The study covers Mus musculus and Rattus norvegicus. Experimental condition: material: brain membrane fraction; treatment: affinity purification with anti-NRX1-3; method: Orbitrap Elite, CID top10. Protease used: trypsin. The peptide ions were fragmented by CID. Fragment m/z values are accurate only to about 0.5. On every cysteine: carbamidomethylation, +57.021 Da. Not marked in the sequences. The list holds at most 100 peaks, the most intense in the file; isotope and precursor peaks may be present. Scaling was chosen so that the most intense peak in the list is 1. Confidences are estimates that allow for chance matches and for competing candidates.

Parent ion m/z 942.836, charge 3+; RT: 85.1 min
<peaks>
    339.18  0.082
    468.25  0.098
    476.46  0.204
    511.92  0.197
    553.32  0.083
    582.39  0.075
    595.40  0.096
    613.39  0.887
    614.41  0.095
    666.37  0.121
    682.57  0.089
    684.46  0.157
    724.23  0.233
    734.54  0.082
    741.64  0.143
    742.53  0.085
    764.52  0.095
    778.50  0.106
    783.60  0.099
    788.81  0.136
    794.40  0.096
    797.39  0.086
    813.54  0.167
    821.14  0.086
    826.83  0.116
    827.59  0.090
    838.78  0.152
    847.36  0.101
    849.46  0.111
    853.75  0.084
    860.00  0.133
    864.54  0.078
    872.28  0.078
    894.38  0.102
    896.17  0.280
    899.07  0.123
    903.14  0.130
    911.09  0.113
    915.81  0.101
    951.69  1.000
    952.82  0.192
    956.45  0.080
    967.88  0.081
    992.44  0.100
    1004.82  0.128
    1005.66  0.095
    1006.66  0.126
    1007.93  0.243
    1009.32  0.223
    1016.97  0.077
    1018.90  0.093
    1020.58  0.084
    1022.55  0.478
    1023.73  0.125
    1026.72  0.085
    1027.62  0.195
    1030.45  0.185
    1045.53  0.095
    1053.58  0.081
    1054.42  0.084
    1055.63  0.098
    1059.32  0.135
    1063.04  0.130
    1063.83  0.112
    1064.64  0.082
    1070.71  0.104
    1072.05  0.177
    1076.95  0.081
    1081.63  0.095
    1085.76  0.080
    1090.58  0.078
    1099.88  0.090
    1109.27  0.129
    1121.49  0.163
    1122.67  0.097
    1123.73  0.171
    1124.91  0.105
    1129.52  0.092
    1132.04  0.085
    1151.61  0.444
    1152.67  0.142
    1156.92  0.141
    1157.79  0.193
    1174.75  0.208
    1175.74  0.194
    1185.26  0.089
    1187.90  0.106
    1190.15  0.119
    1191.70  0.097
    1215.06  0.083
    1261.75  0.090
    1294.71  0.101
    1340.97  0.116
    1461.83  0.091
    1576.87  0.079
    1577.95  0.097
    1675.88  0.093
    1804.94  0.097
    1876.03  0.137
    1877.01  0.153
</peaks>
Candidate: AASIDLLEDVFSSLDVEAPLQPLGQAK [99%]
Molecular formula: C126H204N30O43
Share of listed intensity explained: 48%
Backbone bonds with an ion: 14 of 26
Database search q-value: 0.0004
Order not shown by the fragments: A1-D5, D9-V10, S13-L14, P19-L20, P22-A26
Assigned peaks:
476.46: y9++
511.92: y10++
553.32: b6-H2O+
595.40: y6-H2O+
613.39: y6+
614.41: y6+ M+1
684.46: b7+
741.64: y7+
742.53: y7+ M+1
783.60: y15++
813.54: b8+
838.78: b16++
903.14: b17++
951.69: y9+
952.82: y9+ M+1
1007.93: y19++
1022.55: y10+
1023.73: y10+ M+1
1027.62: b10+
1072.05: y20++
1151.61: y11+
1152.67: y11+ M+1
1174.75: b11+
1175.74: b11+ M+1
1185.26: y22++
1261.75: b12+
1340.97: b26++
1461.83: b14+
1576.87: b15+
1675.88: b16+
1804.94: b17+
1876.03: b18+
1877.01: b18+ M+1